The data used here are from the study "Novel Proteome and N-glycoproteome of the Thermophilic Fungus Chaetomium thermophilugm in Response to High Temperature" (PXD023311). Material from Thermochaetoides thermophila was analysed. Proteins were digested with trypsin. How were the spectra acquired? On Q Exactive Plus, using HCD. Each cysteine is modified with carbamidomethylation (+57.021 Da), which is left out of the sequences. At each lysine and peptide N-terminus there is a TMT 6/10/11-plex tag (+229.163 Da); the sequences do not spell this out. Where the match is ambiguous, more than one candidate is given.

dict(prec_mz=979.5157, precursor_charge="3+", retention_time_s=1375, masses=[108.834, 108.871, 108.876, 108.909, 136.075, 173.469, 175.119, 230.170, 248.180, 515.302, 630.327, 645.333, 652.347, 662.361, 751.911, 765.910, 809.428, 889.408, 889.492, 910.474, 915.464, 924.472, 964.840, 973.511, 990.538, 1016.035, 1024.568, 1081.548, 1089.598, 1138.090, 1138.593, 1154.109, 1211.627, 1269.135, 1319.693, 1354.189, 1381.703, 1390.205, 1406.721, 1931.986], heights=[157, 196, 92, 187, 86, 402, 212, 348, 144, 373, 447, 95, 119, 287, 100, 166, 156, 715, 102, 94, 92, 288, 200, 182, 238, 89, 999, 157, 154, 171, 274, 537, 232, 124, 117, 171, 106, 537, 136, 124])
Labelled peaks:
- 136.08: imm(Y)
- 175.12: y1
- 230.17: cleaved tag
- 515.30: b3
- 630.33: b4
- 645.33: y6-NH3
- 652.35: b9^2
- 662.36: y6
- 765.91: b12^2
- 809.43: b13^2
- 889.41: b7
- 889.49: y9
- 915.46: b15-H2O^2
- 924.47: b15^2
- 973.51: p-H2O^3
- 990.54: y10
- 1024.57: y19^2
- 1081.55: b19^2
- 1089.60: y11
- 1138.09: b20^2
- 1138.59: b20^2+i
- 1154.11: y22^2
- 1211.63: y23^2
- 1269.14: y24^2
- 1319.69: y13
- 1381.70: b25^2
- 1406.72: y14
Putative peptide: GIDDSGDGKGGLSTEVTGGLPAGVYR
Match confidence: very strong, 99%
Runners-up: none found
Calculated monoisotopic mass: 2935.5293 Da
Precursor error: -1.4 ppm
Matched intensity: 73%
Cleavages seen: 13 of 25
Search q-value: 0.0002
From protein: Uncharacterized protein (CTHT_0071940, G0SFS4)
Location: 85-110
Organism: Chaetomium thermophilum
Measured neutral mass: 2935.525 Da